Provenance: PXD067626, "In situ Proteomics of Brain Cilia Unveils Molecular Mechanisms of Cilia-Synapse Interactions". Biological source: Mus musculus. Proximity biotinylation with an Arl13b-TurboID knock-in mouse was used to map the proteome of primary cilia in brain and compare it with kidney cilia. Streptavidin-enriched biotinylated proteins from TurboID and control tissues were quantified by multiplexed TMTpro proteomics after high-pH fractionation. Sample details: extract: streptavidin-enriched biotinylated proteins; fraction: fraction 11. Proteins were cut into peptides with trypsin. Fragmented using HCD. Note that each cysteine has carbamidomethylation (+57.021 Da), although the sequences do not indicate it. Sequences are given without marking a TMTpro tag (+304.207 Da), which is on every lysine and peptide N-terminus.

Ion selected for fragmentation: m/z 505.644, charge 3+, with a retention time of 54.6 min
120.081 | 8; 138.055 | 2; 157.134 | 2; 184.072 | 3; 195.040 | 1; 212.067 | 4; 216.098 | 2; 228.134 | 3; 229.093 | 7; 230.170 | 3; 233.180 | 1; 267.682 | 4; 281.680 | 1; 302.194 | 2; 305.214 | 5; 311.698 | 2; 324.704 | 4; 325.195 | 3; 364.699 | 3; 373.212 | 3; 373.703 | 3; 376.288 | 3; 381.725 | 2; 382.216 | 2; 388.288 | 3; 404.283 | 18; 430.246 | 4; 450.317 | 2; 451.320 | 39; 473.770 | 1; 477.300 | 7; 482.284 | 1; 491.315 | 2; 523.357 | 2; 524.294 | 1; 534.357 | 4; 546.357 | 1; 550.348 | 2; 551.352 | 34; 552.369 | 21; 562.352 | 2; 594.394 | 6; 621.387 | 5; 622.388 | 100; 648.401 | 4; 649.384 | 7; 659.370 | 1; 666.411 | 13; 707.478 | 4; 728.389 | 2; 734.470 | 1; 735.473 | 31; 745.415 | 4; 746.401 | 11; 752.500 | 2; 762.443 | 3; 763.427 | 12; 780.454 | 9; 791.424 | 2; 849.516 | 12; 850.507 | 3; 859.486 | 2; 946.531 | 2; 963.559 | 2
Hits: {"VFAINNTK": 0.99}
PTMs: only the fixed ones; Elemental formula: C57[13C]14H117N13[15N]4O18; Calculated mass: 1513.9114 Da; Share of listed intensity explained: 81%; Backbone bonds with an ion: 7 of 7; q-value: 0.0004
Peak labels:
120.081 | 8 [F immonium]; 138.055 | 2 [unknown]; 157.134 | 2 [unknown]; 184.072 | 3 [unknown]; 195.040 | 1 [unknown]; 212.067 | 4 [unknown]; 216.098 | 2 [internal NT]; 228.134 | 3 [internal IN]; 229.093 | 7 [internal NN]; 230.170 | 3 [unknown]; 233.180 | 1 [unknown]; 267.682 | 4 [y2-H2O^2+]; 281.680 | 1 [unknown]; 302.194 | 2 [unknown]; 305.214 | 5 [cleaved tag]; 311.698 | 2 [unknown]; 324.704 | 4 [y3-H2O^2+]; 325.195 | 3 [y3-NH3^2+]; 364.699 | 3 [unknown]; 373.212 | 3 [unknown]; 373.703 | 3 [unknown]; 376.288 | 3 [a1]; 381.725 | 2 [y4-H2O^2+]; 382.216 | 2 [y4-NH3^2+]; 388.288 | 3 [unknown]; 404.283 | 18 [b1]; 430.246 | 4 [unknown]; 450.317 | 2 [unknown]; 451.320 | 39 [y1]; 473.770 | 1 [unknown]; 477.300 | 7 [unknown]; 482.284 | 1 [unknown]; 491.315 | 2 [unknown]; 523.357 | 2 [a2]; 524.294 | 1 [unknown]; 534.357 | 4 [y2-H2O]; 546.357 | 1 [unknown]; 550.348 | 2 [unknown]; 551.352 | 34 [b2]; 552.369 | 21 [y2]; 562.352 | 2 [unknown]; 594.394 | 6 [a3]; 621.387 | 5 [unknown]; 622.388 | 100 [b3]; 648.401 | 4 [y3-H2O]; 649.384 | 7 [y3-NH3]; 659.370 | 1 [unknown]; 666.411 | 13 [y3]; 707.478 | 4 [a4]; 728.389 | 2 [unknown]; 734.470 | 1 [unknown]; 735.473 | 31 [b4]; 745.415 | 4 [unknown]; 746.401 | 11 [unknown]; 752.500 | 2 [unknown]; 762.443 | 3 [y4-H2O]; 763.427 | 12 [y4-NH3]; 780.454 | 9 [y4]; 791.424 | 2 [unknown]; 849.516 | 12 [b5]; 850.507 | 3 [unknown]; 859.486 | 2 [unknown]; 946.531 | 2 [b6-NH3]; 963.559 | 2 [b6]